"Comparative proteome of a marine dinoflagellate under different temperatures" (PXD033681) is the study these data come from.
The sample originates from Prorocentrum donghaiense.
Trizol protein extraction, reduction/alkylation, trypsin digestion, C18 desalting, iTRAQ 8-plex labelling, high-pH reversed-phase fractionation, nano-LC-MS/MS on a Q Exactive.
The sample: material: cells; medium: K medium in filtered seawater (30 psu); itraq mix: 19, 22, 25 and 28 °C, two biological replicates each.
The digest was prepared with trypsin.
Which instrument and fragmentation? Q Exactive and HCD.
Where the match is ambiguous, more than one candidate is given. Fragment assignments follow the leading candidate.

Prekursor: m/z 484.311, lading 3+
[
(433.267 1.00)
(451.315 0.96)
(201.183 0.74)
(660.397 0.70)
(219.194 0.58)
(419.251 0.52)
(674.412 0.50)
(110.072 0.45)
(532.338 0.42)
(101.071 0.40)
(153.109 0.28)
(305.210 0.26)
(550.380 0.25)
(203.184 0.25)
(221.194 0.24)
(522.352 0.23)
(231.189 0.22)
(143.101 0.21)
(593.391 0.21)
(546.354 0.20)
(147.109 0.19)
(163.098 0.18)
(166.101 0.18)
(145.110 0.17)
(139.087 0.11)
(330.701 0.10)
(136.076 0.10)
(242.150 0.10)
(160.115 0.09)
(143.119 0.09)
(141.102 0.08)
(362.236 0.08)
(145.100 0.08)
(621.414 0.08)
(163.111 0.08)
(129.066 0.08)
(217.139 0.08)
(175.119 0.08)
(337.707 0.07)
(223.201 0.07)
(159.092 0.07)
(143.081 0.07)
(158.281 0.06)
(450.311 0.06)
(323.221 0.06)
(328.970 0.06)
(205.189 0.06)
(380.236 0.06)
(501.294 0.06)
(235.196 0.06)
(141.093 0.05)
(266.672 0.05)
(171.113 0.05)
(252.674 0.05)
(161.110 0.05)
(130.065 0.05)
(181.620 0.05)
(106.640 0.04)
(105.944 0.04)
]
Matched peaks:
- y1, 451.315
- y2, 550.380
- y3, 621.414
- b1, 362.236
- b2, 419.251
- b3, 532.338
- b4, 660.397
- int. VAA, 242.150
- immonium Q, 101.071
- cleaved tag, 305.210
Peptide: [iTRAQ8plex]-GGLQVAAVK[iTRAQ8plex]
Certainty: 99%
Elemental formula: C51[13C]14H115N17[15N]2O17
Theoretical neutral mass: 1449.9129 Da
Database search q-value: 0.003
Residues the ladder does not order: V5-A6